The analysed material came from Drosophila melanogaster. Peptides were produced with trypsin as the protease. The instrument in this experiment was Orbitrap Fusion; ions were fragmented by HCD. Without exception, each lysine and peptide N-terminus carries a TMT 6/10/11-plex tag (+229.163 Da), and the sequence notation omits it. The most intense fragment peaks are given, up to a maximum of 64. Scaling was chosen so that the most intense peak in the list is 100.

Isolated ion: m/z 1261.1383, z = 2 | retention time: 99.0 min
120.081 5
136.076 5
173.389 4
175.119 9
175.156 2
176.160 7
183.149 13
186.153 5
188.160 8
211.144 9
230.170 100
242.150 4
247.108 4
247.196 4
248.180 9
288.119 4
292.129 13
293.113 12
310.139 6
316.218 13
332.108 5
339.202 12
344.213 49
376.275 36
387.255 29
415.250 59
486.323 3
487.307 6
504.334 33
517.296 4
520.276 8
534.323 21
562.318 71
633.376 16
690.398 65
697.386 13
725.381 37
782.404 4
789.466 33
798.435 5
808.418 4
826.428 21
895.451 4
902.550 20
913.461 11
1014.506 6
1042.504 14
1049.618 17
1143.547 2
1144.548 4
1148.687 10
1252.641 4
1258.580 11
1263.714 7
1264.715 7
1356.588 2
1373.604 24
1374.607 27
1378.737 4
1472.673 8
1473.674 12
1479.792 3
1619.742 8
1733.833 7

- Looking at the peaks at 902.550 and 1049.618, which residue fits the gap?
  The match is phenylalanine (F): gap 147.068, residue mass 147.068.

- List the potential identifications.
  NAFYTSETDDVFLVGEQK [0.90]

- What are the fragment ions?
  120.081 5 immonium F
136.076 5 immonium Y
173.389 4 ?
175.119 9 ?
175.156 2 ?
176.160 7 ?
183.149 13 ?
186.153 5 ?
188.160 8 ?
211.144 9 ?
230.170 100 intact tag
242.150 4 ?
247.108 4 ?
247.196 4 ?
248.180 9 ?
288.119 4 ?
292.129 13 ?
293.113 12 ?
310.139 6 ?
316.218 13 a1
332.108 5 internal-TDD
339.202 12 ?
344.213 49 b1
376.275 36 y1
387.255 29 a2
415.250 59 b2
486.323 3 y2-H2O
487.307 6 y2-NH3
504.334 33 y2
517.296 4 ?
520.276 8 ?
534.323 21 a3
562.318 71 b3
633.376 16 y3
690.398 65 y4
697.386 13 a4
725.381 37 b4
782.404 4 ?
789.466 33 y5
798.435 5 a5
808.418 4 b5-H2O
826.428 21 b5
895.451 4 b6-H2O
902.550 20 y6
913.461 11 b6
1014.506 6 a7
1042.504 14 b7
1049.618 17 y7
1143.547 2 b8
1144.548 4 ?
1148.687 10 y8
1252.641 4 parent-NH3^2
1258.580 11 b9
1263.714 7 y9
1264.715 7 y9 iso1
1356.588 2 b10-NH3
1373.604 24 b10
1374.607 27 b10 iso1
1378.737 4 y10
1472.673 8 b11
1473.674 12 b11 iso1
1479.792 3 y11
1619.742 8 b12
1733.833 7 ?

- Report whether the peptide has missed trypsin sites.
  Missed sites: 0.

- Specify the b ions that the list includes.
  b1, b2, b3, b4, b5, b6, b7, b8, b9, b10, b11 and b12.

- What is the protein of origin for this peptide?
  LD21810p (Dmel\CG10383, Q9VJ64), residues 387 to 404; it is shared, with other genes numbering 1.

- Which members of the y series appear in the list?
  y1, y2, y3, y4, y5, y6, y7, y8, y9, y10 and y11.